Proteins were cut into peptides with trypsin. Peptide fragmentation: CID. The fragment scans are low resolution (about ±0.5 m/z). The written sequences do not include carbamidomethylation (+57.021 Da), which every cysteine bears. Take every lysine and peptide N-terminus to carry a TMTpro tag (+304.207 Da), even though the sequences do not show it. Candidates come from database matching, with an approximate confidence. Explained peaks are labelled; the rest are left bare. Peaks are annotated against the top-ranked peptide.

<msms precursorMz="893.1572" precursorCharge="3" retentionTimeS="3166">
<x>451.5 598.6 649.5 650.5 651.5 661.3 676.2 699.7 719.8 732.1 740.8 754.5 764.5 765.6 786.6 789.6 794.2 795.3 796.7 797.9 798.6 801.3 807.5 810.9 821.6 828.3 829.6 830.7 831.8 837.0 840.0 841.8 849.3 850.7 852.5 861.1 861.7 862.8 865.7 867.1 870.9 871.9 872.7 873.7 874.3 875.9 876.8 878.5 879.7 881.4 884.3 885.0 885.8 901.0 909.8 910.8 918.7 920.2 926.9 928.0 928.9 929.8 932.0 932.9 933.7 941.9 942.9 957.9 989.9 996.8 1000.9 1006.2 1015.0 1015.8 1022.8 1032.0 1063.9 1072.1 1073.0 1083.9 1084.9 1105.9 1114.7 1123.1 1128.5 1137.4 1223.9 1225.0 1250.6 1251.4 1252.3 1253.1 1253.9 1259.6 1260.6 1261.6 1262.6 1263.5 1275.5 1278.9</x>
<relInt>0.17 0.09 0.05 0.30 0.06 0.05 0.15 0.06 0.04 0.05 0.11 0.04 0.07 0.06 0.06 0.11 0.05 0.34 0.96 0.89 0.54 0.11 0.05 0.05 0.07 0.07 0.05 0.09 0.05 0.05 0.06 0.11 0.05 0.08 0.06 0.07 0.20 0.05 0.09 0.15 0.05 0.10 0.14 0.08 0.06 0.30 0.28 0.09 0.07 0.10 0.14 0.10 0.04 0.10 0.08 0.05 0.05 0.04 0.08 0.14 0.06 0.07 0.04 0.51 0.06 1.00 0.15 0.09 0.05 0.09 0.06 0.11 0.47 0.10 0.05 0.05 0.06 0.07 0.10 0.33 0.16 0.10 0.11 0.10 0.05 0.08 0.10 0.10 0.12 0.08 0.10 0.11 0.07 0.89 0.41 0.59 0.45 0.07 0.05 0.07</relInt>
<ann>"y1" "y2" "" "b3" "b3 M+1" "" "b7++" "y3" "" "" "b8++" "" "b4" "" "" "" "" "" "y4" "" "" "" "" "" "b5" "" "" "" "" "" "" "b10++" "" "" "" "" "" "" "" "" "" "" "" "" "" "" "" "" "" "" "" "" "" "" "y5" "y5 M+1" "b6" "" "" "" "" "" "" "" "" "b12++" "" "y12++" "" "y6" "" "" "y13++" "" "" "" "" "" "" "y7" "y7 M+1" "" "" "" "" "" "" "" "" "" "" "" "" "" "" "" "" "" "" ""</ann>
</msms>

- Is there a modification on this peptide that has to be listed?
  No modification to report.

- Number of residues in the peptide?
  A total of 16 residues.

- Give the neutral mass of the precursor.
  Using (m/z − 1.00728) × 3, the mass is 2676.450 Da.

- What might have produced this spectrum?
  1) TEDNGPKEDSSLPTFK - 99%

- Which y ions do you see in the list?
  y1, y2, y3, y4, y5, y6, y7, y12 and y13.

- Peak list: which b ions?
  b3, b4, b5, b6, b7, b8, b10 and b12.

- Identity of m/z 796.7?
  For m/z 796.7, the assignment is y4: the last 4 residues (PTFK), charge 1+.

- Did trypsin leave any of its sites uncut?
  Yes, 1: after K7.